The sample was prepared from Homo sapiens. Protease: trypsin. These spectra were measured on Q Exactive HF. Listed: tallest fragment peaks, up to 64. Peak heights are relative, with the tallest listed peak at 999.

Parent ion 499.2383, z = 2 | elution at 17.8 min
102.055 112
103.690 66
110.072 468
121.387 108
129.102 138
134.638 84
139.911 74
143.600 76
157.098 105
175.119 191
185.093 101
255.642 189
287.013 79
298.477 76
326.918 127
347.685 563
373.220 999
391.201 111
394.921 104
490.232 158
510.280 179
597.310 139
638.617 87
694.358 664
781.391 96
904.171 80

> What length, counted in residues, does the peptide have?
Residue count: 9.

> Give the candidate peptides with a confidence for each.
1. ESSPSHPTR 0.99

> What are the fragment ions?
- 102.06: a1
- 110.07: imm(H)
- 157.10: internal-SP-28
- 175.12: y1
- 185.09: internal-SP
- 255.64: y4^2
- 347.69: y6^2
- 373.22: y3
- 391.20: y7^2
- 490.23: precursor-18^2
- 510.28: y4
- 597.31: y5
- 694.36: y6
- 781.39: y7

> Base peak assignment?
It is y3 at m/z 373.220: the last 3 residues (PTR), charge 1+.